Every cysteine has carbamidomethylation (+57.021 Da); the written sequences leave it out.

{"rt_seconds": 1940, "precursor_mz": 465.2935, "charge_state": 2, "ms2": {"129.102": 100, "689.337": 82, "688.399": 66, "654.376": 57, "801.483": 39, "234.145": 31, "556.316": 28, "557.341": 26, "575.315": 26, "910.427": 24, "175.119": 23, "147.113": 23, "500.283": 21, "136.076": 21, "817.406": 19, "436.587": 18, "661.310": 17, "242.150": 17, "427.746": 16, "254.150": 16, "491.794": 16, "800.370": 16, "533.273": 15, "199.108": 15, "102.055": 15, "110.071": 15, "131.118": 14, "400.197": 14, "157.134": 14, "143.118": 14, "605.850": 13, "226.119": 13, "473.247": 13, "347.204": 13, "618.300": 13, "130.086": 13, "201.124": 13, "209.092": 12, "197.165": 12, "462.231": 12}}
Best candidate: KLLLDATR
ID confidence: 99%
Could also be: n/a
Chemical formula: C41H76N12O12
Calculated mass: 928.5706 Da
Share of listed intensity explained: 19%
Precursor neutral mass: 928.572 Da
Explained peaks: y6 688.40, y7 801.48, y5 575.32, y1 175.12, y3 347.20, y4 462.23

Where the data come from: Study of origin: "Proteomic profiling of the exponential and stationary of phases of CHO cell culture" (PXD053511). Organism(s): Cricetulus griseus. Sample conditions: strain: CHO-K1GS (non-antibody producing); material: cell pellet; medium: CD FortiCHO with 4 mM L-glutamine; treatment: cycloheximide before harvest; dose: 100 µg/ml for 5 min; time: 96 h (exponential phase). Cleaved with trypsin. Which instrument and fragmentation? Orbitrap Eclipse and HCD.